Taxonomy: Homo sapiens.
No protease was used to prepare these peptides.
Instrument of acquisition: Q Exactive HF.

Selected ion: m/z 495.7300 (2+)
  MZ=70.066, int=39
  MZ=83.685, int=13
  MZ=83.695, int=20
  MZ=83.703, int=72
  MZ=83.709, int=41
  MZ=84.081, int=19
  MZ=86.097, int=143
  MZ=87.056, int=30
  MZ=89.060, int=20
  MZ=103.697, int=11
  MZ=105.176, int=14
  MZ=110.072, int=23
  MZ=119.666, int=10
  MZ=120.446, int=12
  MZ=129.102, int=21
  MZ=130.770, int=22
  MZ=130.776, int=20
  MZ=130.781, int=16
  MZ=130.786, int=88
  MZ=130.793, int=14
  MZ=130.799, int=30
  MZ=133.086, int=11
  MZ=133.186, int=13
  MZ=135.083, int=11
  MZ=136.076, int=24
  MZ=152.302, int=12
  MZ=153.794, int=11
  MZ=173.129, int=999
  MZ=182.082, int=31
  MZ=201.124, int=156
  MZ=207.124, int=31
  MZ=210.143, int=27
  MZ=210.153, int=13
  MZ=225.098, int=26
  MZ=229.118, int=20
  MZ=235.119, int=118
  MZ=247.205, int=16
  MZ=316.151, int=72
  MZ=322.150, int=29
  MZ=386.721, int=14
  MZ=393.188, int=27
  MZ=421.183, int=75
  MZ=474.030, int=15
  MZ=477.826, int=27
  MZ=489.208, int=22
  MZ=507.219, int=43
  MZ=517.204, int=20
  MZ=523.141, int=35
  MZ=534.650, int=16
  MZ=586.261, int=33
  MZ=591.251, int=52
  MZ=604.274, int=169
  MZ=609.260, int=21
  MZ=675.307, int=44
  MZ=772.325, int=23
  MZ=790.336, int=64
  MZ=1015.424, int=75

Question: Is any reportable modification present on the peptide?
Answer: Negative.

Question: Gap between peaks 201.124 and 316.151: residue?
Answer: The gap equals 115.027 and corresponds to aspartate (D), which has a residue mass of 115.027.

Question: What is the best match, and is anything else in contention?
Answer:
1. SLDAPHSTY (0.99)

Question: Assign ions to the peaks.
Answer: 173.129 = a2 | 604.274 = y5 | 201.124 = b2 | 86.097 = Imm-L/I | 235.119 = int. PH | 421.183 = int. DAPH | 316.151 = b3 | 790.336 = y7 | 675.307 = y6 | 507.219 = y4 | 70.066 = Imm-P | 586.261 = y5-H2O | 207.124 = int. PH-CO | 182.082 = y1 | 322.150 = int. PHS | 393.188 = int. APHS | 225.098 = int. HS | 136.076 = Imm-Y | 110.072 = Imm-H | 772.325 = y7-H2O | 489.208 = y4-H2O | 229.118 = int. LD

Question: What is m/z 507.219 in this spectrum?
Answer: mz=507.219; ion=y4; description=the last 4 residues (HSTY), charge 1+